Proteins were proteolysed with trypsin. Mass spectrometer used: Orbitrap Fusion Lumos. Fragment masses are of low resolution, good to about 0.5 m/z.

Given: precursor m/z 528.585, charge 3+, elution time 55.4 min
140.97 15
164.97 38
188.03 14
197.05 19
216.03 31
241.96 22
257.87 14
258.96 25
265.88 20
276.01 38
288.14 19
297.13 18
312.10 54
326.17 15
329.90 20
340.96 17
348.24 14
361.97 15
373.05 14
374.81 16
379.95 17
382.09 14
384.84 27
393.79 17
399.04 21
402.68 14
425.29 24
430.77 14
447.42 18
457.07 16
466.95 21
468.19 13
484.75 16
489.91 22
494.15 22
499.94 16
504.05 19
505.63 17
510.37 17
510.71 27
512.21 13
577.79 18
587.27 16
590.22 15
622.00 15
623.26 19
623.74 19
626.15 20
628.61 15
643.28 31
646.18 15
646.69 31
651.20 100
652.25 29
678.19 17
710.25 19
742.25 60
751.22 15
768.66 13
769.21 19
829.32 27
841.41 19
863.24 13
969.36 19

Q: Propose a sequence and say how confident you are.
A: {"FQGPNANGM(ox)PELHR": "99%"}

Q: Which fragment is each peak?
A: 651.20 y5 | 312.10 y2 | 276.01 b2 | 652.25 y5 13C | 425.29 y3 | 626.15 y11++ | 969.36 y8 | 577.79 y10++ | 393.79 b8++ | 326.17 y5++

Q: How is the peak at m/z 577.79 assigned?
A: m/z 577.79 is assigned as y10++, that is, the last 10 residues (NANGMPELHR), charge 2+.